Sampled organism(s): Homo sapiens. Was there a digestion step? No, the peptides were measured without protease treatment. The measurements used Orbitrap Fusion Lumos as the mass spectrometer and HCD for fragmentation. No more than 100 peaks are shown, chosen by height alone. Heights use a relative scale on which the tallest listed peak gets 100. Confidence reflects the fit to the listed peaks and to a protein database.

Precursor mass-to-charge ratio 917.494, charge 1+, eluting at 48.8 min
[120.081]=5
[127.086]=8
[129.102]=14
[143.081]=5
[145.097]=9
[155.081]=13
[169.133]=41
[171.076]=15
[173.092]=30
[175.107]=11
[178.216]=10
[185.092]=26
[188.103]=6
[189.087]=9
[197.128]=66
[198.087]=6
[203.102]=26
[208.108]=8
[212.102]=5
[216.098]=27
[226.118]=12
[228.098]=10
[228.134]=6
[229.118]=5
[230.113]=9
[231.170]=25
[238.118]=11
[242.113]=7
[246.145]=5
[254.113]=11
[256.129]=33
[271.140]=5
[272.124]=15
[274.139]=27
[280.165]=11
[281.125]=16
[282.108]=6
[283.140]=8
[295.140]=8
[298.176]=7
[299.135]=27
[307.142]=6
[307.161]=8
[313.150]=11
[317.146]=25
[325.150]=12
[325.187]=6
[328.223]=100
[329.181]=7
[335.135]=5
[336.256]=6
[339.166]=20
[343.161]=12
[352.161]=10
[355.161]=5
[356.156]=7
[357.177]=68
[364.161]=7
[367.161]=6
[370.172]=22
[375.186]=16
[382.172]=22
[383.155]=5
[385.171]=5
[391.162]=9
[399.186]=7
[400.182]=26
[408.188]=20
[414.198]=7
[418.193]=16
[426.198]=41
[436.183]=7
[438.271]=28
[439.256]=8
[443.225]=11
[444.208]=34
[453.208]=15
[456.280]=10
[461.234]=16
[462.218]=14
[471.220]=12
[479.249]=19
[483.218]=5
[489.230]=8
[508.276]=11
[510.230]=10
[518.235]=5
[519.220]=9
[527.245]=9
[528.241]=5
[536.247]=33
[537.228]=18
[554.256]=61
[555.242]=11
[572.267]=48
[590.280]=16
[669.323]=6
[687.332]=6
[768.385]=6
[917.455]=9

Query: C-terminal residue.
L/I, leucine or isoleucine.

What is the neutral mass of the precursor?
916.487 Da, found by subtracting 1.00728 from the m/z and multiplying the difference by 1.

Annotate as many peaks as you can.
y2 231.170 | y3 328.223 | y4 456.280 | b2 173.092 | b3 274.139 | b4 375.186 | b5 462.218 | b6 590.280 | b7 687.332 | y4-18 438.271 | y4-17 439.256 | b4-18 357.177 | b5-18 444.208 | b6-18 572.267 | b7-18 669.323 | b8-18 768.385 | a2 145.097 | a3 246.145 | int. SQP-18 295.140 | int. TSQ-18 299.135 | int. SQP 313.150 | int. TSQ 317.146 | int. QPV 325.187 | int. TSQP 414.198 | int. TTSQ 418.193

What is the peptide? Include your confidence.
1. TATTSQPVL | 99%

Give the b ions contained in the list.
b2, b3, b4, b5, b6 and b7.